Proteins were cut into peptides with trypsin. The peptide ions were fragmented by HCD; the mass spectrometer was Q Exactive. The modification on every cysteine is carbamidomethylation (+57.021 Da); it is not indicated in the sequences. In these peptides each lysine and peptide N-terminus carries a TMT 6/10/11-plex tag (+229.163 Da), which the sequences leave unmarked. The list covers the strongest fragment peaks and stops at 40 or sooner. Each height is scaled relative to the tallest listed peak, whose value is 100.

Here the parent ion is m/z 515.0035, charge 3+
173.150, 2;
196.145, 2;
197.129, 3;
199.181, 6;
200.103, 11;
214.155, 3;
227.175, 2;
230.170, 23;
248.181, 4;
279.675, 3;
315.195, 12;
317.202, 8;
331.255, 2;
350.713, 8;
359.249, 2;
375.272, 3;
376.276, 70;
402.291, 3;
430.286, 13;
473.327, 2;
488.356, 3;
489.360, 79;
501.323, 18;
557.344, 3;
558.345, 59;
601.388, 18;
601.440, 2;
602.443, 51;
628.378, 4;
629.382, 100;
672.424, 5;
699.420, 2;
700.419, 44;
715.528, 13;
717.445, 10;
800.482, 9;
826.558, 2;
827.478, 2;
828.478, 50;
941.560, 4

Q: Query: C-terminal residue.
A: It is lysine (K).

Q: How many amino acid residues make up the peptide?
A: Number of residues: 11.

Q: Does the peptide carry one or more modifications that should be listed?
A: Nope.

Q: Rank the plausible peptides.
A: SLAGAAQILLK (prob. 99%)

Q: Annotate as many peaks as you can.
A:
* 199.181 = int. IL-CO
* 200.103 = int. AQ
* 227.175 = int. IL
* 230.170 = tag ion
* 317.202 = b1
* 359.249 = y1-NH3
* 376.276 = y1
* 402.291 = a2
* 430.286 = b2
* 473.327 = a3
* 489.360 = y2
* 501.323 = b3
* 558.345 = b4
* 601.388 = a5
* 602.443 = y3
* 629.382 = b5
* 672.424 = a6
* 700.419 = b6
* 715.528 = y4
* 800.482 = a7
* 826.558 = y5-NH3
* 828.478 = b7
* 941.560 = b8

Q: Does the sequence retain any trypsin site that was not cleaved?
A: None were missed.

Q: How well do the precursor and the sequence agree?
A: Theoretical m/z = 515.0043, thus error = -1.5 ppm.

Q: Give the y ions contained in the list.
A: y1, y2, y3 and y4.

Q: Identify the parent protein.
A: Mediator of RNA polymerase II transcription subunit 17 (MED17, Q9NVC6), residues 152 to 162.